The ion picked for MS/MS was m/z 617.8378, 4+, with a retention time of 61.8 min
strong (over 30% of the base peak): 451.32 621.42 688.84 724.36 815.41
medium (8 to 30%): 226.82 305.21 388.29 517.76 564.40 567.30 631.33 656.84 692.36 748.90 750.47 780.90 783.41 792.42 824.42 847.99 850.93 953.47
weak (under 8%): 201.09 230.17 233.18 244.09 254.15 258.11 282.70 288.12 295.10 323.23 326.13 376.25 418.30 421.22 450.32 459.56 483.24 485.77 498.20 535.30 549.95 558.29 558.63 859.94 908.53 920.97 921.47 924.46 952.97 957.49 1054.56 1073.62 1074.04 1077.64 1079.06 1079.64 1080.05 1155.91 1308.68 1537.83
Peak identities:
- 201.09: internal-AE
- 244.09: internal-QD
- 258.11: internal-AEG
- 282.70: y2²⁺
- 288.12: internal-SAE
- 305.21: cleaved tag
- 451.32: y1
- 517.76: b6²⁺
- 558.29: b7-H2O²⁺
- 564.40: y2
- 567.30: b7²⁺
- 621.42: y3
- 631.33: b8²⁺
- 688.84: b9²⁺
- 724.36: b10²⁺
- 750.47: y4
- 780.90: b11²⁺
- 815.41: b12-H2O²⁺
- 824.42: b12²⁺
- 850.93: b13-H2O²⁺
- 859.94: b13²⁺
- 908.53: y6
- 924.46: b14²⁺
- 952.97: b15²⁺
- 953.47: b15²⁺ iso1
Proposed peptide: (+304.21)-M(+15.99)AERPEVQDALSAEGLK(+304.21)
How sure: very strong, 99%
Modifications: a TMTpro tag on the N-terminus, oxidation on M1 and a TMTpro tag on K17
Molecular formula: C93[13C]14H180N24[15N]4O35S
Intensity explained: 71%
Backbone bonds with an ion: 11 of 16
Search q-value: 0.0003
Measured neutral mass: 2467.322 Da

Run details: Digested with trypsin. Instrument = Orbitrap Fusion Lumos.